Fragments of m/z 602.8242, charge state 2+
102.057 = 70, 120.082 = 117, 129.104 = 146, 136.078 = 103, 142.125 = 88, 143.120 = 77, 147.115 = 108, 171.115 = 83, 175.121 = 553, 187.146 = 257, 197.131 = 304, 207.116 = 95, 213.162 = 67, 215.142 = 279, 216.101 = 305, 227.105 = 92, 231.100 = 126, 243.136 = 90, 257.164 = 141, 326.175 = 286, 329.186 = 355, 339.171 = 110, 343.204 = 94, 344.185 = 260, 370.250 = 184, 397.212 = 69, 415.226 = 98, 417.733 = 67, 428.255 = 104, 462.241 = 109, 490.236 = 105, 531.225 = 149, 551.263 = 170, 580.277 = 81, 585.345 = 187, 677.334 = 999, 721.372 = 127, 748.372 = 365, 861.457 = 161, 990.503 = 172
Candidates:
#1 LTELAPGNFDK, firm, 99%
PTMs: none; Chemical formula: C54H85N13O18; Monoisotopic mass: 1203.6136 Da; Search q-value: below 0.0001; Order taken from the database: L1-T2, G7-D10
Annotated peaks:
102.057 = 70 [E immonium], 120.082 = 117 [F immonium], 129.104 = 146 [y1-H2O], 136.078 = 103 [n/a], 142.125 = 88 [n/a], 143.120 = 77 [n/a], 147.115 = 108 [y1], 171.115 = 83 [n/a], 175.121 = 553 [n/a], 187.146 = 257 [a2], 197.131 = 304 [b2-H2O], 207.116 = 95 [n/a], 213.162 = 67 [n/a], 215.142 = 279 [b2], 216.101 = 305 [n/a], 227.105 = 92 [n/a], 231.100 = 126 [int. TE], 243.136 = 90 [int. EL], 257.164 = 141 [n/a], 326.175 = 286 [b3-H2O], 329.186 = 355 [n/a], 339.171 = 110 [y6 2+], 343.204 = 94 [n/a], 344.185 = 260 [b3], 370.250 = 184 [n/a], 397.212 = 69 [n/a], 415.226 = 98 [int. TELA], 417.733 = 67 [n/a], 428.255 = 104 [n/a], 462.241 = 109 [n/a], 490.236 = 105 [n/a], 531.225 = 149 [int. PGNFD], 551.263 = 170 [n/a], 580.277 = 81 [y5], 585.345 = 187 [n/a], 677.334 = 999 [y6], 721.372 = 127 [n/a], 748.372 = 365 [y7], 861.457 = 161 [y8], 990.503 = 172 [y9]

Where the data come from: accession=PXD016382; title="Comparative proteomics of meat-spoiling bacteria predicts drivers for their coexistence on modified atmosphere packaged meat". Conditions of this sample: material: bacterial cells; medium: meat simulation medium; time: exponential growth phase. The sample was digested using trypsin. The measurements used Q Exactive HF-X as the mass spectrometer and HCD for fragmentation.